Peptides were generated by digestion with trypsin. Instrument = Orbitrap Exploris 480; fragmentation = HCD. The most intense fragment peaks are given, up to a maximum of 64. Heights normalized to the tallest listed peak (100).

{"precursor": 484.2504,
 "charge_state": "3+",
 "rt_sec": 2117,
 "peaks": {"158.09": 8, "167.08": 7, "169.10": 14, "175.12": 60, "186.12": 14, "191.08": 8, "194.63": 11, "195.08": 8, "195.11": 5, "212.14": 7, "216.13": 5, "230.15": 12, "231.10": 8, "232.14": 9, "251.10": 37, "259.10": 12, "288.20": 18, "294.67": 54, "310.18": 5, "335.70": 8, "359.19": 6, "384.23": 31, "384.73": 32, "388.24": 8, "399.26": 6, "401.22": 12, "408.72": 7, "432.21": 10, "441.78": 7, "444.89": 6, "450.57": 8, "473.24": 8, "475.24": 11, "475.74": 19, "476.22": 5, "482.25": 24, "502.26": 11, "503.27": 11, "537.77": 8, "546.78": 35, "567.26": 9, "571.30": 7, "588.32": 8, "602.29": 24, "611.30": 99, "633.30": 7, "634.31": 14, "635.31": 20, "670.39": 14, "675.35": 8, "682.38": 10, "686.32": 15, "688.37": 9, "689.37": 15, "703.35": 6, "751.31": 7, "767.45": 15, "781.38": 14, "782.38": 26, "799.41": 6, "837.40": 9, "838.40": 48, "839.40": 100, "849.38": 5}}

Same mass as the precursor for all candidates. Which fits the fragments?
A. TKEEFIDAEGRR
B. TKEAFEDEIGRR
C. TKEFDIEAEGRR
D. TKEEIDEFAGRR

A

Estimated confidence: confident
Fragment matches: y1 175.12, y3 388.24, y3++ 194.63, y5 588.32, y5++ 294.67, y6 703.35, y7++ 408.72, y8++ 482.25, y9++ 546.78, y10++ 611.30, y11++ 675.35, y11+++ 450.57, b2 230.15, b3 359.19, b5 635.31, y1-NH3 158.09, y5-NH3 571.30, y6-NH3 686.32, y7-NH3 799.41, y9-H2O++ 537.77, y10-H2O++ 602.29, b2-H2O 212.14